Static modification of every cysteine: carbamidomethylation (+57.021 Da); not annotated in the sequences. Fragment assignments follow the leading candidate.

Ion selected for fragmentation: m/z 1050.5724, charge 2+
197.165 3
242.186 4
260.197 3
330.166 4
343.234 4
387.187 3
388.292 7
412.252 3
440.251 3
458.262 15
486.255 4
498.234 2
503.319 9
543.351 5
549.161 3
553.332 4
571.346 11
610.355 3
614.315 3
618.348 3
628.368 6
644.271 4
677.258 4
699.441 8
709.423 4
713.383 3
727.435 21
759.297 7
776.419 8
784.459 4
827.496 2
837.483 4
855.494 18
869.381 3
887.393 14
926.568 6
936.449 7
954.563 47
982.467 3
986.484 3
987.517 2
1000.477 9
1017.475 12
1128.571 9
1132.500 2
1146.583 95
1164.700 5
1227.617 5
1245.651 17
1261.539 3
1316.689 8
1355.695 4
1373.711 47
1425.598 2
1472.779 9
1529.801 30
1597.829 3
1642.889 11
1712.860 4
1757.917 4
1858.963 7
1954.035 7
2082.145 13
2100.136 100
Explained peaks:
y2+ +LK	260.197
y3+ +K	388.292
y4+ +D	503.319
y5+ +D	618.348
y7+ +GT	776.419
y8+ +C	936.449
y10+ +PI	1146.583
y11+ +V	1245.651
y12+ +A	1316.689
y13+ +G	1373.711
y14+ +V	1472.779
y15+ +G	1529.801
y16+ +L	1642.889
y17+ +D	1757.917
y18+ +T	1858.963
b2+ +KL	242.186
b3+ +T	343.234
b4+ +D	458.262
b5+ +L	571.346
b6+ +G	628.368
b7+ +V	727.435
b8+ +G	784.459
b9+ +A	855.494
b10+ +V	954.563
b12+ +PI	1164.700
b16+	1597.829
b17+ +D	1712.860
b19+ +KL	1954.035
y10-H2O+	1128.571
y13-H2O+	1355.695
b4-H2O+	440.251
b5-H2O+	553.332
b6-H2O+	610.355
b7-H2O+	709.423
b9-H2O+	837.483
a5+	543.351
a7+	699.441
a9+	827.496
a10+	926.568
parent+	2100.136
int. LTD	330.166
int. TDLG	387.187
int. PICGTD	644.271
Top hit: KLTDLGVGAVPICGTDDKLK
Confidence: firm
Modified residues: only the fixed ones | Chemical formula: C91H158N24O30S | Calculated mass: 2099.1296 Da | Error: +0.3 ppm | Bond coverage: 16 of 19 | Protein's organism: Streptomyces rimosus | Neutral mass: 2099.130 Da | Residues the ladder does not order: K1-L2, P11-I12, G14-T15

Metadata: Sample source (organism): Streptomyces rimosus subsp. rimosus. The sample: material: cells. The peptides come from proteins digested with trypsin. Acquired on Q Exactive HF. Processing: isotope clusters collapsed and converted to charge 1; other peaks left as measured.